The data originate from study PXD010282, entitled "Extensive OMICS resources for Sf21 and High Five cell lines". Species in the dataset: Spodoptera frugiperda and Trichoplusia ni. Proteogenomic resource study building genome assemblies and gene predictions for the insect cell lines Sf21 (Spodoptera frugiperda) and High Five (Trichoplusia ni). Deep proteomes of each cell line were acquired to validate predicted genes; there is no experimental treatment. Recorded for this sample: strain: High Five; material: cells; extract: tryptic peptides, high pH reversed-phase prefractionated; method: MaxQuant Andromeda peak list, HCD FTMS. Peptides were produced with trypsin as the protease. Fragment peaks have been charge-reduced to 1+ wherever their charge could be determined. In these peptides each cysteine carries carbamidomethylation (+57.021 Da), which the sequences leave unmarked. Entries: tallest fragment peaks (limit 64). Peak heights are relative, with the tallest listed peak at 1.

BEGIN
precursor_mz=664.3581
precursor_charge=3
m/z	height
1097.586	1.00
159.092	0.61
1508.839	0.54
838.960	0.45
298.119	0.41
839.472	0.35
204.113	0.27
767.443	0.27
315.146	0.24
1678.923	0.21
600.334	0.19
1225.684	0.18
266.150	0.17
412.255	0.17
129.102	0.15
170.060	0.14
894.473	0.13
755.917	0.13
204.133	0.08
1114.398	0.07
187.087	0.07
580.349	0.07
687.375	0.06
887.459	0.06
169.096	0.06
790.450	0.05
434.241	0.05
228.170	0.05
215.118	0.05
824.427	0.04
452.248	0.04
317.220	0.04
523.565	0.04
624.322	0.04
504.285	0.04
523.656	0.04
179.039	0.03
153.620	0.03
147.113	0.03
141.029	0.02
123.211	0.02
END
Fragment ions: 129.102 -> y1-H2O+, 147.113 -> y1+, 159.092 -> immonium W, 169.096 -> internal-PA, 204.133 -> y2+, 215.118 -> y4-NH3++, 228.170 -> internal-VK, 266.150 -> internal-PAP, 298.119 -> b2-NH3+, 315.146 -> b2+, 317.220 -> y3+, 412.255 -> internal-PSVK, 452.248 -> internal-PAPSV, 580.349 -> internal-PAPSVK, 600.334 -> y6+, 687.375 -> y7+, 790.450 -> y16++, 838.960 -> y17++, 887.459 -> y9+, 894.473 -> b8+, 1097.586 -> y11+, 1225.684 -> y12+, 1508.839 -> y15+
Suggested sequence: WQPAPSVKPIAESPGELGK
Conf.: 99%
Modifications: none
Elemental formula: C91H143N23O27
Intensity explained: 72%
Protein: Polypeptide N-acetylgalactosaminyltransferase (LOC113507745, A0A7E5X012)
Order not shown by the fragments: W1-Q2, P5-V7, P9-I10, A11-E12, P14-E16